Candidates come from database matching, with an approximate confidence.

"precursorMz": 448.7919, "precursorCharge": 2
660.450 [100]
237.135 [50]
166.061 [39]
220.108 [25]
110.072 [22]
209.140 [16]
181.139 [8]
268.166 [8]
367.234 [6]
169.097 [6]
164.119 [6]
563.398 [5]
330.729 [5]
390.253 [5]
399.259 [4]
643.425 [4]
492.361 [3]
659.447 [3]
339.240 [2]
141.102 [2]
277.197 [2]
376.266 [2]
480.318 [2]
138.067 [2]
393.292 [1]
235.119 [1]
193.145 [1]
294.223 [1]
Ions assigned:
181.14	y1 +R(+6)
294.22	y2 +I
393.29	y3 +V
492.36	y4 +V
563.40	y5 +A
660.45	y6 +P
330.73	y6²⁺
399.26	y7²⁺ +H
237.14	b2 +VH
277.20	y2-NH3
376.27	y3-NH3
643.43	y6-NH3
209.14	a2
141.10	internal PA-CO
169.10	internal PA
235.12	internal HP
268.17	internal PAV
367.23	internal PAVV
480.32	internal PAVVI
110.07	immonium H
Ranked matches:
1. VHPAVVIR(+6), 0.99
Formula: C35[13C]6H71N13O9
Precursor error: -0.7 ppm
Intensity explained: 75%
Cleavages seen: 7 of 7
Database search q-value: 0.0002
Source protein: Large ribosomal subunit protein uL14 (RPL23, P62829)
Position in protein: 76-83
Precursor neutral mass: 895.569 Da
Order not shown by the fragments: none

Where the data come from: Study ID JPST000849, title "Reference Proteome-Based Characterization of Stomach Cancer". Material from Homo sapiens was analysed. Gastric cancer cell lysates mixed with a heavy SILAC-labelled reference proteome, digested, peptides fractionated, and fractions analysed by LC-MS/MS on a Q Exactive. Sample conditions: strain: SNU-1; material: cells; health: stomach cancer; fraction: fraction 7. Digest: trypsin. MS/MS on Q Exactive, fragmentation by HCD.